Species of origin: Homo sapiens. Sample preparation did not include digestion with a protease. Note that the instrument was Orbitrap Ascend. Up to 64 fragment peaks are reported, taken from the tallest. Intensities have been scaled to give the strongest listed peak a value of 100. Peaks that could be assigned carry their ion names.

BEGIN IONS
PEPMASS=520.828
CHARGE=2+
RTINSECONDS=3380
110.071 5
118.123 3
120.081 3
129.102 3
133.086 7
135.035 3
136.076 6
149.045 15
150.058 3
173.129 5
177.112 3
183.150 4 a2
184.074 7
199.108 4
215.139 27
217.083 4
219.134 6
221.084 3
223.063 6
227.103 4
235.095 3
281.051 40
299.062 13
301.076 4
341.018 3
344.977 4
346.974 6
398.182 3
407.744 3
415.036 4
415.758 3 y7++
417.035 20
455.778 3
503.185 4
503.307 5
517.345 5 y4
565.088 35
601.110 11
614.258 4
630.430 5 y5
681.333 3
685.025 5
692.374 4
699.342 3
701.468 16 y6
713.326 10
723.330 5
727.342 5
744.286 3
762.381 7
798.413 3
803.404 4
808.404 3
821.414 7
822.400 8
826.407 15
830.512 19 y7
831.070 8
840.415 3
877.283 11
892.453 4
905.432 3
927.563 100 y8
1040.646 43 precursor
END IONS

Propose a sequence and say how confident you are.
IPEALTRKL
Conf.: 99%

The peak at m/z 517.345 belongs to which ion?
The ion observed at m/z 517.345 is y4. It represents the last 4 residues (TRKL), charge 1+.

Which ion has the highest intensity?
The annotation at m/z 927.563 is y8, which stands for the last 8 residues (PEALTRKL), charge 1+.